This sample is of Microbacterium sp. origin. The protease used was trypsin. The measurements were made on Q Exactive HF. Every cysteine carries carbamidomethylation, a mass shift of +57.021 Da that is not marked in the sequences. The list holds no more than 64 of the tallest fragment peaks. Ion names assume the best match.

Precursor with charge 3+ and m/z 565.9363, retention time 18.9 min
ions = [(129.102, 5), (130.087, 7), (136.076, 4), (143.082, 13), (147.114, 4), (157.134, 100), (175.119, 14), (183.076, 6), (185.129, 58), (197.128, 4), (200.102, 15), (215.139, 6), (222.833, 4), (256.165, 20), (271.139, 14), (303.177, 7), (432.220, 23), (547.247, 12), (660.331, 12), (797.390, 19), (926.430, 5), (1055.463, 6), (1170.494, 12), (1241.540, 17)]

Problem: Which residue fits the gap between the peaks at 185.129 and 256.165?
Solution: The difference is 71.036, which corresponds to alanine (A), residue mass 71.037.

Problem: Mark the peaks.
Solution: 175.119 (y1 +R); 303.177 (y3 +GA); 432.220 (y4 +E); 547.247 (y5 +D); 660.331 (y6 +L); 797.390 (y7 +H); 926.430 (y8 +E); 1170.494 (y10 +DE); 1241.540 (y11 +A); 185.129 (b2 +AL); 256.165 (b3 +A); 157.134 (a2); 143.082 (int AA); 200.102 (int AQ); 271.139 (int AAQ)

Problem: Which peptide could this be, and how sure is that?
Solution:
* ALAAQADEEHLDEGAR: 0.99

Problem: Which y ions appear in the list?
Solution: y1, y3, y4, y5, y6, y7, y8, y10 and y11.

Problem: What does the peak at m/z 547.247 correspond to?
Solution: Peak m/z 547.247 -> y5: the last 5 residues (DEGAR), charge 1+.

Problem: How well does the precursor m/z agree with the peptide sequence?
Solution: From the calculated m/z, 565.9359, an error of +0.6 ppm follows.

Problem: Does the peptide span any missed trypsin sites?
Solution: No, none.